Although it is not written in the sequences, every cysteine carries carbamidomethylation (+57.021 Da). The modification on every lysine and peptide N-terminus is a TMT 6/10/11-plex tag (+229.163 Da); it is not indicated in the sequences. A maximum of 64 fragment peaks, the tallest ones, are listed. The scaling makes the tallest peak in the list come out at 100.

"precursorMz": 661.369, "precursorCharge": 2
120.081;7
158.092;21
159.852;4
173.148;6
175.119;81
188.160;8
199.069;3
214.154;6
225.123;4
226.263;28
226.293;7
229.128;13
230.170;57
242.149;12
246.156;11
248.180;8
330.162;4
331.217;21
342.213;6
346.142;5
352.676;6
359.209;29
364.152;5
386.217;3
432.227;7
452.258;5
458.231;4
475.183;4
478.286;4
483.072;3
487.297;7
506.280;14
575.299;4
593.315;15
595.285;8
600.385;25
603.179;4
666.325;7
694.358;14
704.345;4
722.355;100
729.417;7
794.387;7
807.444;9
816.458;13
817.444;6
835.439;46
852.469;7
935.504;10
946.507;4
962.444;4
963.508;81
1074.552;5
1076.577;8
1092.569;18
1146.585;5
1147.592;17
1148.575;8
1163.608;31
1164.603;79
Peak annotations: 175.119 [y(1)]; 246.156 [y(2)]; 487.297 [y(4)]; 600.385 [y(5)]; 729.417 [y(6)]; 816.458 [y(7)]; 359.209 [b(1)]; 506.280 [b(2)]; 593.315 [b(3)]; 722.355 [b(4)]; 835.439 [b(5)]; 963.508 [b(6)]; 1076.577 [b(7)]; 158.092 [y(1)-NH3]; 229.128 [y(2)-NH3]; 342.213 [y(3)-NH3]; 946.507 [y(8)-NH3]; 575.299 [b(3)-H2O]; 704.345 [b(4)-H2O]; 331.217 [a(1)]; 478.286 [a(2)]; 694.358 [a(4)]; 807.444 [a(5)]; 935.504 [a(6)]; 214.154 [int IQ-CO]; 242.149 [int IQ]; 346.142 [int FSE-H2O]; 364.152 [int FSE]; 120.081 [Imm-F]; 230.170 [cleaved tag]
Top hit: EFSEIQLAR (99%)
Mods: only the fixed ones; Chemical formula: C56[13C]4H97N14[15N]O18; Calculated monoisotopic mass: 1320.7241 Da; Cleavages seen: 8 of 8; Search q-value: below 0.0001; Source protein: Monofunctional C1-tetrahydrofolate synthase, mitochondrial (MTHFD1L, Q6UB35); Residues: 531-539; Order taken from the database: none

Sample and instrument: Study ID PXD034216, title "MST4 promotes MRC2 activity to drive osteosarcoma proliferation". The biological material was derived from Homo sapiens. Recorded for this sample: strain: SaOS-2; material: osteosarcoma cells; tmt mix: MST4 overexpression and empty vector control, three replicates each. Digest: trypsin. Spectra from Orbitrap Fusion, fragmentation method HCD.